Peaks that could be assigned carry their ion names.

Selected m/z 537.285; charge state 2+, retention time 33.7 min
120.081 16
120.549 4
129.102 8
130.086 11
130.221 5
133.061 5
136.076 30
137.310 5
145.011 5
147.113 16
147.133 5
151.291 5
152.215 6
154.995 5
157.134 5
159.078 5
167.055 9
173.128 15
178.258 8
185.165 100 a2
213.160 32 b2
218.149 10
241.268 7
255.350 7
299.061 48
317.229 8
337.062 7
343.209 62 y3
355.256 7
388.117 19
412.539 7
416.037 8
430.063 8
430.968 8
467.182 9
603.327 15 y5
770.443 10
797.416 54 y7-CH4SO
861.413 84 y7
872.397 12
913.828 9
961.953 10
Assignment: LVEEM[+15.9949]IPAR
P(correct): 0.80
Could also be: other (0.20)

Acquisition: The analysed material came from Candidatus Thiodictyon syntrophicum str. Cad16. Sample conditions: strain: Cad16T; genome: GCA_002813775.1; material: cells from in situ dialysis bag culture; medium: autotrophic Pfennig's medium II; setting: Lake Cadagno chemocline, in situ. Protease for the digest: trypsin. Acquisition: HCD on Q Exactive.